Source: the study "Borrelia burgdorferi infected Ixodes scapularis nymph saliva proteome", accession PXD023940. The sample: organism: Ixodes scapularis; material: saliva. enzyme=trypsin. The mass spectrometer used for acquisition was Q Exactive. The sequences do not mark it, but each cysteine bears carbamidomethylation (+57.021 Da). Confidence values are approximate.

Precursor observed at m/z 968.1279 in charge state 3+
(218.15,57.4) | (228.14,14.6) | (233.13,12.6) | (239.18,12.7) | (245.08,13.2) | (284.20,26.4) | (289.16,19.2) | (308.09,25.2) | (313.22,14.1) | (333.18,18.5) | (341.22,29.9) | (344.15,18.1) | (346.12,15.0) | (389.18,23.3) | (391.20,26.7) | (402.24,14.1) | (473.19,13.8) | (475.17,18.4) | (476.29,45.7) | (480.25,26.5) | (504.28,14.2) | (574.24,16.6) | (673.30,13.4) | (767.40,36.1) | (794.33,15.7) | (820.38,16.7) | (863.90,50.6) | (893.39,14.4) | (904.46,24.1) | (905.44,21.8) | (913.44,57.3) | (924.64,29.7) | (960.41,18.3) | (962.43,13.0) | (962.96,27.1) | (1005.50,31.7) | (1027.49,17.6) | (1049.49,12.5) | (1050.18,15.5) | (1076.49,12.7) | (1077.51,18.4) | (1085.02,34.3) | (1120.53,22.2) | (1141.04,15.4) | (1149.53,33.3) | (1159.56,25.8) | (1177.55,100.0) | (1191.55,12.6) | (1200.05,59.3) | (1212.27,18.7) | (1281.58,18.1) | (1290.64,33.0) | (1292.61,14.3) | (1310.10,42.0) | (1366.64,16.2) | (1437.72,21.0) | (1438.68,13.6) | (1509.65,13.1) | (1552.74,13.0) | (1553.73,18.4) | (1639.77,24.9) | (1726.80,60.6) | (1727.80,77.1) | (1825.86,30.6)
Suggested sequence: GILGYTEDEVVSSDFIGDTHSSIFDAK
Confidence in the match: almost certain, 99%
Other possibilities: none found
Modified residues: none; Chemical formula: C128H192N30O47; Protein's organism: Ixodes scapularis; Residues whose order the peaks leave open: G1-I2, S21-I23, A26-K27
Annotated peaks: 218.15 y2 | 333.18 y3 | 480.25 y4 | 767.40 y7 | 904.46 y8 | 1005.50 y9 | 1120.53 y10 | 1177.55 y11 | 1290.64 y12 | 1437.72 y13 | 1552.74 y14 | 1639.77 y15 | 820.38 y15(2+) | 1726.80 y16 | 863.90 y16(2+) | 1825.86 y17 | 913.44 y17(2+) | 962.96 y18(2+) | 1027.49 y19(2+) | 1085.02 y20(2+) | 1149.53 y21(2+) | 1200.05 y22(2+) | 1281.58 y23(2+) | 1310.10 y24(2+) | 1366.64 y25(2+) | 284.20 b3 | 341.22 b4 | 504.28 b5 | 1077.51 b10 | 1076.49 y20-17(2+) | 1191.55 y22-17(2+) | 313.22 a4 | 476.29 a5 | 245.08 int. ED | 344.15 int. DEV | 346.12 int. TED | 473.19 int. EDEV | 475.17 int. TEDE | 1553.73 y14 13C | 1727.80 y16 13C